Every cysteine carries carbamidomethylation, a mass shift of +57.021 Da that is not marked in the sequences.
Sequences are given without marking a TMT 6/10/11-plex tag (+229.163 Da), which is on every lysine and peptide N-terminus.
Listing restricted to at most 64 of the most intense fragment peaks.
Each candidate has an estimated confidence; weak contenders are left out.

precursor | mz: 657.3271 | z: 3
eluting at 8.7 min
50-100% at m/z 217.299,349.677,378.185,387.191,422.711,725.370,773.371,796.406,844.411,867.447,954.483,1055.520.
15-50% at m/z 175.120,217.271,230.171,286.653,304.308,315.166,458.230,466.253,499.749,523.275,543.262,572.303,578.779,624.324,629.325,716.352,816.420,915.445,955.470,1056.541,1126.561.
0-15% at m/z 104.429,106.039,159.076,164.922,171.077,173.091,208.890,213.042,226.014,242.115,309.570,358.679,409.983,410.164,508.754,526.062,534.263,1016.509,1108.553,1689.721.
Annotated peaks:
175.120 y1 +R
466.253 y4 +GPH
523.275 y5 +G
624.324 y6 +T
725.370 y7 +T
796.406 y8 +A
867.447 y9 +A
954.483 y10 +S
1055.520 y11 +T
1126.561 y12 +A
572.303 b6
629.325 b7 +G
716.352 b8 +S
773.371 b9 +G
844.411 b10 +A
915.445 b11 +A
1016.509 b12 +T
1108.553 y12-H2O
816.420 a10
159.076 int. SA
173.091 int. AT
230.171 intact tag
Match: GGGGGGGSGAATSAATTGGPHR 99%
Modified residues: only the fixed ones
Calculated mass: 1968.9565 Da
Intensity explained: 55%
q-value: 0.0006
Protein's organism: Rattus norvegicus
Residues the ladder does not order: G1-G6, G19-H21

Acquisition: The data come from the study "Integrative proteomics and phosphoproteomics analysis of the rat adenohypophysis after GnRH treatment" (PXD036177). Sample from Rattus norvegicus. Recorded for this sample: material: adenohypophysis; multiplexed conditions: negative control and GnRH (gonadorelin) treated. Proteolytic enzyme: trypsin. The instrument in this experiment was Q Exactive HF; ions were fragmented by HCD.